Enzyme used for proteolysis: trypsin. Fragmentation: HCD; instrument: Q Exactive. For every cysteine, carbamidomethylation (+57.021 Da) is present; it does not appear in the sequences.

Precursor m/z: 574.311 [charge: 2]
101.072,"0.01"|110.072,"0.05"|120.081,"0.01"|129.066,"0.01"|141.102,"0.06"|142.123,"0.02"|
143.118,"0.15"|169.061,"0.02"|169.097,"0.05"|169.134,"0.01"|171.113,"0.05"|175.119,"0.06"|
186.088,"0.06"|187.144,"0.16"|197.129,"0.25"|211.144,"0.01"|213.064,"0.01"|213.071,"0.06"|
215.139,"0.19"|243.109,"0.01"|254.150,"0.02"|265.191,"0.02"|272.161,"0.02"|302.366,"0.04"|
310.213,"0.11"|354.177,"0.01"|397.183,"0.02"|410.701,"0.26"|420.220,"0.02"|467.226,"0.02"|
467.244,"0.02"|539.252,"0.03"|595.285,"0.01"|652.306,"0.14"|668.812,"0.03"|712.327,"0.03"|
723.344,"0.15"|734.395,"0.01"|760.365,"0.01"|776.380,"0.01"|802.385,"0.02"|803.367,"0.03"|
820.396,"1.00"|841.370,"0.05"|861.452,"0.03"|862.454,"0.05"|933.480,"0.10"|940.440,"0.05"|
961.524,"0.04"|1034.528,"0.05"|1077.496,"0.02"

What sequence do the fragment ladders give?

The precursor m/z of 574.311 at charge 2+ translates to a neutral mass of 1146.607 Da.

y series, C-terminal residue first, counted from water plus a proton (19.018):
y1 175.119: +156.101 = R
y3 467.226: +292.107 = a gap that fits E + Y (order open)
y4 595.285: +128.059 = Q
y5 652.306: +57.021 = G
y6 723.344: +71.038 = A
y7 820.396: +97.052 = P
y8 933.480: +113.084 = L/I
y9 1034.528: +101.048 = T
What remains between the final y ion and the whole peptide (MH+)? 113.09 = L/I

From these steps alone: LTLPAGQ[292.107 Da]R. L is written for L/I.

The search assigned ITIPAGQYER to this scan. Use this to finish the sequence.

292.107 = YE (calculated 292.106)
Total: 1146.603 Da calculated, 1146.607 Da from the precursor.

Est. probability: 99%
Explained peaks: immonium Q = 101.072 | internal AG = 129.066 | internal PA-CO = 141.102 | internal PA = 169.097 | y1 = 175.119 | internal GQ = 186.088 | a2 = 187.144 | b2-H2O = 197.129 | internal IP = 211.144 | b2 = 215.139 | b3-H2O = 310.213 | internal PAGQ = 354.177 | y7(2+) = 410.701 | y3 = 467.226 | y8(2+) = 467.244 | y4 = 595.285 | y5 = 652.306 | y6 = 723.344 | y7-H2O = 802.385 | y7-NH3 = 803.367 | y7 = 820.396 | y8 = 933.480 | y9 = 1034.528